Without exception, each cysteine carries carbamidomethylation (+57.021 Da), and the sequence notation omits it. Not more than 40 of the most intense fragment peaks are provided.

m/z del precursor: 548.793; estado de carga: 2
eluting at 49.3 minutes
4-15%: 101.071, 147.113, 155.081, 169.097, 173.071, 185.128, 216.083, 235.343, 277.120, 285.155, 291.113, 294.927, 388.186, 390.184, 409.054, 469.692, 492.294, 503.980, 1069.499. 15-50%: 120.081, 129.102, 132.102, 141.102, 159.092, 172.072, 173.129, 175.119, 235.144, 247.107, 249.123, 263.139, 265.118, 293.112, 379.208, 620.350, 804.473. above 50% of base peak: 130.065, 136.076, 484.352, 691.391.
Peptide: EYLAQLGFR 99%
Elemental formula: C51H77N13O14
Theoretical neutral mass: 1095.5713 Da
Backbone bonds with an ion: 6 of 8
Taxon: Mycobacterium tuberculosis
Peak assignments: y1 +R 175.119, y3 +GF 379.208, y4 +L 492.294, y5 +Q 620.350, y6 +A 691.391, y7 +L 804.473, b2 +EY 293.112, b3-H2O 388.186, a2 265.118, int LA 185.128, immonium Q 101.071, immonium F 120.081, immonium Y 136.076

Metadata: Species in the dataset: Homo sapiens and Mycobacterium tuberculosis H37Rv. Sample conditions: material: exhaled breath condensate; extract: total protein, trypsin digest. Proteolytic enzyme: trypsin. The measurements were made on Q Exactive HF-X.